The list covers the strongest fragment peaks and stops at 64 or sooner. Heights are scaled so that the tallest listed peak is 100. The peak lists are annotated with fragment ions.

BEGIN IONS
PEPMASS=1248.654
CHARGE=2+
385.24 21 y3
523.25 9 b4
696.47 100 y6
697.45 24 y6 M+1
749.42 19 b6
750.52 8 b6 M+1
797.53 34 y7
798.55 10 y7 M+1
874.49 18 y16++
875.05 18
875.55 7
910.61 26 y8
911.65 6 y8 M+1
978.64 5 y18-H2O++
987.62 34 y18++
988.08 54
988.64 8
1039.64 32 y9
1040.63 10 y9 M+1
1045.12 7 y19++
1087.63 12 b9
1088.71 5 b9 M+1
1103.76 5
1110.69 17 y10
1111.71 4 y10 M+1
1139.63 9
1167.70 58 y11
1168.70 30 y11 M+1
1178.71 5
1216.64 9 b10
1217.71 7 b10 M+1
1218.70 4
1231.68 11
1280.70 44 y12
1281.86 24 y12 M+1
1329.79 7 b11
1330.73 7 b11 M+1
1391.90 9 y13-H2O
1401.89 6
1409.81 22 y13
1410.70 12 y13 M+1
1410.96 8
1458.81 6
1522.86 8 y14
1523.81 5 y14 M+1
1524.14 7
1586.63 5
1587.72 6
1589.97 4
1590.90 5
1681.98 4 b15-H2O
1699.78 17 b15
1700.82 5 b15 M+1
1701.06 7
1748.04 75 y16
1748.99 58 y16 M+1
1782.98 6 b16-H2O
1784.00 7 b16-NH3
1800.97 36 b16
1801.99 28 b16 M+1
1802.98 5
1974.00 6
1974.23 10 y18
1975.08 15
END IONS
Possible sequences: {"FFLDPEPQLELGAELTPVDPLR": "99%"}
Chemical formula: C116H178N26O35; Calculated mass: 2495.2948 Da; Intensity explained: 82%; Backbone bonds with an ion: 13 of 21; Observed mass: 2495.293 Da; Order not shown by the fragments: F1-L3, P5-E6, P7-Q8, P17-D19, P20-R22

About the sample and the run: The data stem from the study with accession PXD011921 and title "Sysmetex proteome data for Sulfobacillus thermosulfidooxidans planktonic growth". Experimental condition: organism: Sulfobacillus thermosulfidooxidans; strain: DSM 9293; genome: GCF_900176145.1; material: planktonic cells. The digesting enzyme was trypsin. Tandem mass spectra were obtained on LTQ Orbitrap Elite. Fragment m/z values are accurate only to about 0.5.